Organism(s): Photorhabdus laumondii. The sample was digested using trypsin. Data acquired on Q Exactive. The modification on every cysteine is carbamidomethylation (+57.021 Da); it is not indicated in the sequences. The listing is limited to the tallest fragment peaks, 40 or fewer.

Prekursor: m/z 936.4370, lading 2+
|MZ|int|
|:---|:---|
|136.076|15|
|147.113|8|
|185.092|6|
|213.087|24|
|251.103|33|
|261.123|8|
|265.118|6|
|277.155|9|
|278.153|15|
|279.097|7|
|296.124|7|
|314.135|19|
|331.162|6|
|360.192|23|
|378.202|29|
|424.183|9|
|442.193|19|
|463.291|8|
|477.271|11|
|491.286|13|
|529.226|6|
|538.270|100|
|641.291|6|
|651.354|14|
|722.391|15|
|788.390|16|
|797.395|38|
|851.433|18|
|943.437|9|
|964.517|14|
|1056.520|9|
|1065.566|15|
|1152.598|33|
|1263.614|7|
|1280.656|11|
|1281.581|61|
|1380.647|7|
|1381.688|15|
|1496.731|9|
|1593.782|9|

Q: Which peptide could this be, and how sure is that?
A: DYPDTQSTLEALPYMK
Est. probability: 99%

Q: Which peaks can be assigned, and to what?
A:
136.08 → immonium Y
147.11 → y1
185.09 → internal PD-CO
213.09 → internal PD
251.10 → a2
261.12 → y2-NH3
278.15 → y2
279.10 → b2
296.12 → internal PDT-H2O
314.14 → internal PDT
442.19 → internal PDTQ
529.23 → internal PDTQS
538.27 → y4
651.35 → y5
722.39 → y6
788.39 → y14-H2O 2+
797.40 → y14 2+
851.43 → y7
964.52 → y8
1065.57 → y9
1152.60 → y10
1280.66 → y11
1496.73 → y13
1593.78 → y14
Likely also present: ITYLVPTQQMEAFSDK [z=2] - b3 378.20, b4 491.29, y11 1281.58, y12 1380.65